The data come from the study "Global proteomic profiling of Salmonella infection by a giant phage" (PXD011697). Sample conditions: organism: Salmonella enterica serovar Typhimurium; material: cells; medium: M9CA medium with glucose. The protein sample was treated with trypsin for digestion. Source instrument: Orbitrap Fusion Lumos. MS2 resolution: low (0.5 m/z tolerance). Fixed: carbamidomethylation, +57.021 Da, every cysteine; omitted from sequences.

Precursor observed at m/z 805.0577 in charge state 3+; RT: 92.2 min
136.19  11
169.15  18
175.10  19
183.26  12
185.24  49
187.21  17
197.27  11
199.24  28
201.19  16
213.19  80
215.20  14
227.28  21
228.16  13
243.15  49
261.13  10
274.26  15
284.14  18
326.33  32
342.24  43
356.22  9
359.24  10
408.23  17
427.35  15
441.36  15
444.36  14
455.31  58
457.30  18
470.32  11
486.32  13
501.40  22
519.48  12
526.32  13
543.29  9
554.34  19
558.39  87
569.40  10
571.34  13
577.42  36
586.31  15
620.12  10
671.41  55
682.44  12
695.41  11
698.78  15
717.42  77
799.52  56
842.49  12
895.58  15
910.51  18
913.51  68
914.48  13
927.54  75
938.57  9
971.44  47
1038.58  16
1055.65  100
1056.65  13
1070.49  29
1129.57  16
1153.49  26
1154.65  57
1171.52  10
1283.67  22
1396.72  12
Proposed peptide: [Acetyl]-ALDDHTFEVTLSEPVPYFYK [likely, 70%]; or anything else [long shot, 30%]
Measured neutral mass: 2412.151 Da
What each peak is:
y5+: 717.42
y5++: 359.24
y7+: 913.51
y9+: 1129.57
y15++: 910.51
b2+: 227.28
b3+: 342.24
b6+: 695.41
b7+: 842.49
b8+: 971.44
b8++: 486.32
b9+: 1070.49
b10+: 1171.52
b10++: 586.31
y7-H2O+: 895.58
b10-H2O++: 577.42
a2+: 199.24
imm(Y): 136.19
y7+ iso1: 914.48